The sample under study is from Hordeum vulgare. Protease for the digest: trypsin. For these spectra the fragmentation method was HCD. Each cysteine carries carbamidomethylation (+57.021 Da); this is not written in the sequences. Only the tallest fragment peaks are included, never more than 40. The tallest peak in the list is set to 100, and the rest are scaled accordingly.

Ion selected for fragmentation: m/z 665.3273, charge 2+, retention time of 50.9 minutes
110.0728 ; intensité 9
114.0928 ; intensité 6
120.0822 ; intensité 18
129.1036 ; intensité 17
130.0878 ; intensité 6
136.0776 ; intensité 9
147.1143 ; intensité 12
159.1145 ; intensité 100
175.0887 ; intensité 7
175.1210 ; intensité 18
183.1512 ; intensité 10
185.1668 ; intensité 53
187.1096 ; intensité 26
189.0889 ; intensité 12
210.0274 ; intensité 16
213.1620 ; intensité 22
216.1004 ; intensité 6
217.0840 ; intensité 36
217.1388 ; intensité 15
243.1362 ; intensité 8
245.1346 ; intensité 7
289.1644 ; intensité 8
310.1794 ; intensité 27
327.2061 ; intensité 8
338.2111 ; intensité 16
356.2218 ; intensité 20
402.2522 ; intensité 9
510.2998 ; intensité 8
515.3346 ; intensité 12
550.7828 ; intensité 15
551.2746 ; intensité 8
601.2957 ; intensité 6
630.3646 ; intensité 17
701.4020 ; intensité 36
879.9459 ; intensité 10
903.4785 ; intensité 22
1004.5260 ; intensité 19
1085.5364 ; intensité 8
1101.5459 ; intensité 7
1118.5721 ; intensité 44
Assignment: MLANEGIGSFYK (85%) / other (15%)
Modified residues: none | Chemical formula: C60H92N14O18S | Share of listed intensity explained: 17% | Backbone bonds with an ion: 3 of 11 | Organism: Hordeum vulgare | Neutral mass: 1328.640 Da | Residues whose order the peaks leave open: M1-L2, A3-F10
Peak annotations:
110.0728 ; intensité 9 ?
114.0928 ; intensité 6 ?
120.0822 ; intensité 18 imm(F)
129.1036 ; intensité 17 y1-H2O
130.0878 ; intensité 6 y1-NH3
136.0776 ; intensité 9 imm(Y)
147.1143 ; intensité 12 y1
159.1145 ; intensité 100 ?
175.0887 ; intensité 7 ?
175.1210 ; intensité 18 ?
183.1512 ; intensité 10 ?
185.1668 ; intensité 53 ?
187.1096 ; intensité 26 ?
189.0889 ; intensité 12 ?
210.0274 ; intensité 16 ?
213.1620 ; intensité 22 ?
216.1004 ; intensité 6 ?
217.0840 ; intensité 36 ?
217.1388 ; intensité 15 a2
243.1362 ; intensité 8 ?
245.1346 ; intensité 7 b2
289.1644 ; intensité 8 ?
310.1794 ; intensité 27 y2
327.2061 ; intensité 8 ?
338.2111 ; intensité 16 ?
356.2218 ; intensité 20 ?
402.2522 ; intensité 9 ?
510.2998 ; intensité 8 ?
515.3346 ; intensité 12 ?
550.7828 ; intensité 15 ?
551.2746 ; intensité 8 ?
601.2957 ; intensité 6 ?
630.3646 ; intensité 17 ?
701.4020 ; intensité 36 ?
879.9459 ; intensité 10 ?
903.4785 ; intensité 22 ?
1004.5260 ; intensité 19 ?
1085.5364 ; intensité 8 y10
1101.5459 ; intensité 7 ?
1118.5721 ; intensité 44 ?